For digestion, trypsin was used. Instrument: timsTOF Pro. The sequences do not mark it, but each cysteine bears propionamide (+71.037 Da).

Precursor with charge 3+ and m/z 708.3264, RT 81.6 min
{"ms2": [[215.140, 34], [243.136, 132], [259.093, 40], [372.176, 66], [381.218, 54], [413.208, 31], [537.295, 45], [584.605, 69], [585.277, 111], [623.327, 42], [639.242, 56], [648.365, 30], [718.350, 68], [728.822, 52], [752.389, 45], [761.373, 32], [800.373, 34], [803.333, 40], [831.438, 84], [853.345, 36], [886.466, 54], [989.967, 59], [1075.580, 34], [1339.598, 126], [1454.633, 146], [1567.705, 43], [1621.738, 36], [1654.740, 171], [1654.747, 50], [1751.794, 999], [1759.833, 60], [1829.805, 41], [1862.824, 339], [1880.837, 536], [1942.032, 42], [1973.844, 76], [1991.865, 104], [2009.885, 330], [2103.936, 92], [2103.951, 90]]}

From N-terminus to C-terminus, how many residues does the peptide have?
It has 17 residues.

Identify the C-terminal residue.
Lysine, written K.

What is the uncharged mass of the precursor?
Multiplying (m/z − 1.00728) by 3 gives a neutral mass of 2121.957 Da.

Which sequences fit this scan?
IEEPSIDCHEFEELFSK
Confidence: 99%

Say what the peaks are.
y14: 1751.794
y15: 1880.837
y15-H2O: 1862.824
y16: 2009.885
y13: 1654.740
y11: 1454.633
b2: 243.136
y10: 1339.598
y16-H2O: 1991.865
y14^3: 584.605
b3: 372.176
y3: 381.218
y6: 752.389
y12: 1567.705
internal-EE: 259.093
a2: 215.140